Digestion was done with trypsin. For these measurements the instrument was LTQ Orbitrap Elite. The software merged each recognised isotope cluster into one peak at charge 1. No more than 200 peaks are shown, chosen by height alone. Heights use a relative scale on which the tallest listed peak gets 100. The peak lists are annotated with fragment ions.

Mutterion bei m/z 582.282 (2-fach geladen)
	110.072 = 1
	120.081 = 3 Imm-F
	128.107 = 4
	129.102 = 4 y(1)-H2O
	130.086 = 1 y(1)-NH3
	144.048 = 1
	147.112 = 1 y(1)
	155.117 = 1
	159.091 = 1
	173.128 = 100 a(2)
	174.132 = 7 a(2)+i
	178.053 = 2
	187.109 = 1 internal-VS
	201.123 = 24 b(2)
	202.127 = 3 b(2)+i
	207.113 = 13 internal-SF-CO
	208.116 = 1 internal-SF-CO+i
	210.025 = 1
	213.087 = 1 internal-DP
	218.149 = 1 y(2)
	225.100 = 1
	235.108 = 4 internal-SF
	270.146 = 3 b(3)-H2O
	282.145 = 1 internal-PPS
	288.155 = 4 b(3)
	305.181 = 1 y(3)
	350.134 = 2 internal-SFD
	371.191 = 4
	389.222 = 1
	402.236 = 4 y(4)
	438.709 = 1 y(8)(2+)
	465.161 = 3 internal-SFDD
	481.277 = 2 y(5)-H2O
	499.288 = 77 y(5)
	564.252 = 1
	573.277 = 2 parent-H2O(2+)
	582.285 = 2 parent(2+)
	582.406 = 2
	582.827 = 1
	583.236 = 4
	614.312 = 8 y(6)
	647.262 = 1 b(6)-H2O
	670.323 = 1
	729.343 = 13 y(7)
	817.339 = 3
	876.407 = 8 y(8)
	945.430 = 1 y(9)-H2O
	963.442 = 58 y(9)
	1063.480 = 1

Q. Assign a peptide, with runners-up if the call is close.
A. TVSFDDPPSAK
Confidence: 99%

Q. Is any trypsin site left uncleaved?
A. None were missed.

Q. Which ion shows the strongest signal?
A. The signal at m/z 173.128 is annotated a(2): the first 2 residues (TV), charge 1+, minus CO.

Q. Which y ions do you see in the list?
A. y1, y2, y3, y4, y5, y6, y7, y8 and y9.

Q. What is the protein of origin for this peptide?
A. RNA-binding protein FUS (FUS, P35637), residues 338 to 348; it is shared, with other genes numbering 1.